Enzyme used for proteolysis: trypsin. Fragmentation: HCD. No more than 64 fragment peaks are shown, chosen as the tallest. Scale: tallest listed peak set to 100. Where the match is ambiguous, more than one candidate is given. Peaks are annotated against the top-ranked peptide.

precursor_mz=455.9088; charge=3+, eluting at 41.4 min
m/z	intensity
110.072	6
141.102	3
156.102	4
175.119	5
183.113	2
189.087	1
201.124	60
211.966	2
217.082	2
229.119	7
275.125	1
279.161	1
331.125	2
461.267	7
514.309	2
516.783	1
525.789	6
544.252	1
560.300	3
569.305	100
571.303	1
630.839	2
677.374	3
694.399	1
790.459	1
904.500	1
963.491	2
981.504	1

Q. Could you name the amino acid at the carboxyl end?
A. R, that is, arginine.

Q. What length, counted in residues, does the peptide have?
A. Number of residues: 11.

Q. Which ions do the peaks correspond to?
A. 175.119 (y1), 189.087 (int. SE-CO), 201.124 (a2), 217.082 (int. SE), 229.119 (b2), 331.125 (int. SEN), 461.267 (y7²⁺), 514.309 (y4-NH3), 516.783 (y8-H2O²⁺), 525.789 (y8²⁺), 560.300 (y9-H2O²⁺), 569.305 (y9²⁺), 677.374 (y5-NH3), 694.399 (y5), 790.459 (y6-NH3), 904.500 (y7-NH3)

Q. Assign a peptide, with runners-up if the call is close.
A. DISENLYSLRR
Match confidence: confident, 99%
Other possibilities: nothing close